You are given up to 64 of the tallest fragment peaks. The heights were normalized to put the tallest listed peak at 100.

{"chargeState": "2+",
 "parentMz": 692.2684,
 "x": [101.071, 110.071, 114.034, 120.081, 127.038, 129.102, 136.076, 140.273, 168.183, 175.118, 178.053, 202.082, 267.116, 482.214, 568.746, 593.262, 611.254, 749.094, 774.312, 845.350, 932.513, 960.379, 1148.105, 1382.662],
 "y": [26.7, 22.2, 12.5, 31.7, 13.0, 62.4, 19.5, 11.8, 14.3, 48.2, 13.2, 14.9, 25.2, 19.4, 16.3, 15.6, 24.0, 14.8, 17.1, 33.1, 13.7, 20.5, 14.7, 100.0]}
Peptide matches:
#1 M(ox)FEDAYERC(triox)R 0.85
#2 anything else 0.15
Molecular formula: C55H82N16O22S2; Observed mass: 1382.522 Da
What each peak is:
| m/z | ion |
|---|---|
| 120.081 | imm(F) |
| 136.076 | imm(Y) |
| 175.118 | y1+ |
| 267.116 | a2+ |
| 482.214 | y3+ |
| 611.254 | y4+ |
| 774.312 | y5+ |
| 845.350 | y6+ |
| 960.379 | y7+ |

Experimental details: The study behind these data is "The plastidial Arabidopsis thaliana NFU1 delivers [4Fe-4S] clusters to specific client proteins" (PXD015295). Organism(s): Arabidopsis thaliana. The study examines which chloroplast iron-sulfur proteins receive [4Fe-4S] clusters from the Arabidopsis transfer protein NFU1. Sample details: material: seedlings; time: 14 days; extract: anti-GFP co-immunoprecipitate. The protein sample was treated with trypsin for digestion. MS/MS acquired on Q Exactive. Peaks come from MaxQuant's processed lists, in which most multiply charged fragments are given as 1+.